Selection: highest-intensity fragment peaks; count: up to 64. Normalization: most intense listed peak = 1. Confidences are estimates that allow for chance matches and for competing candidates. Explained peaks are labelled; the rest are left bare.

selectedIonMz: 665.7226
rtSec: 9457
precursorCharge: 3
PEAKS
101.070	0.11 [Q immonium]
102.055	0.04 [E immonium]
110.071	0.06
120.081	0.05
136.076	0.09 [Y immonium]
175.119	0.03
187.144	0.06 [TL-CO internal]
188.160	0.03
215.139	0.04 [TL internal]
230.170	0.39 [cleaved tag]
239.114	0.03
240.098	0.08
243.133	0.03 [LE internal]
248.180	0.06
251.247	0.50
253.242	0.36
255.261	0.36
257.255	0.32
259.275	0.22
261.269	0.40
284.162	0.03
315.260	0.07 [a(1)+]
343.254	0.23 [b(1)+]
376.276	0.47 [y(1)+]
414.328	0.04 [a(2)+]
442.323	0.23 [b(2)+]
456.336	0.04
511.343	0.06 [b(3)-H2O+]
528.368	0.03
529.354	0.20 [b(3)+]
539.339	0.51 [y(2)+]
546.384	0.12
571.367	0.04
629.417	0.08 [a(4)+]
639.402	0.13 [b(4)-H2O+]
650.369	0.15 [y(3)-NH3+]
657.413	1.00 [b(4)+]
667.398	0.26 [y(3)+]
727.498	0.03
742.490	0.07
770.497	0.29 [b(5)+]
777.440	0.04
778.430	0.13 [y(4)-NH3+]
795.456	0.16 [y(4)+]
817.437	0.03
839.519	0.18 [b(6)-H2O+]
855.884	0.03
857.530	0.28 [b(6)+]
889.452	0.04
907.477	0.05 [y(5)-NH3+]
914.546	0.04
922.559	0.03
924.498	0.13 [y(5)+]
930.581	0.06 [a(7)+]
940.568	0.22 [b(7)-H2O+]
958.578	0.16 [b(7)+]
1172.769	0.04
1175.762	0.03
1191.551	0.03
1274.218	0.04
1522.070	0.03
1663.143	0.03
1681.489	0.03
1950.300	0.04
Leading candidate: [TMT6plex]-LVSQISTLEQQYK[TMT6plex] (confidence 0.99)
Modifications: a TMT 6/10/11-plex tag on the N-terminus and a TMT 6/10/11-plex tag on K13
Elemental formula: C84[13C]8H153N19[15N]2O27
Monoisotopic mass: 1994.1454 Da
Share of listed intensity explained: 64%
Organism: Mytilus galloprovincialis
Residues the ladder does not order: none

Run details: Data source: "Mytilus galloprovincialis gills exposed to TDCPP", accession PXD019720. Sample from Mytilus galloprovincialis. The sample: run type: fraction series; material: gills; mixed conditions: control, solvent control (acetone) and TDCPP 10 µg/L at 7 and 28 days; extract: high pH reversed-phase peptide fraction; fraction: fraction 6. Protease: trypsin. The experiment used LTQ Orbitrap Elite as its mass spectrometer.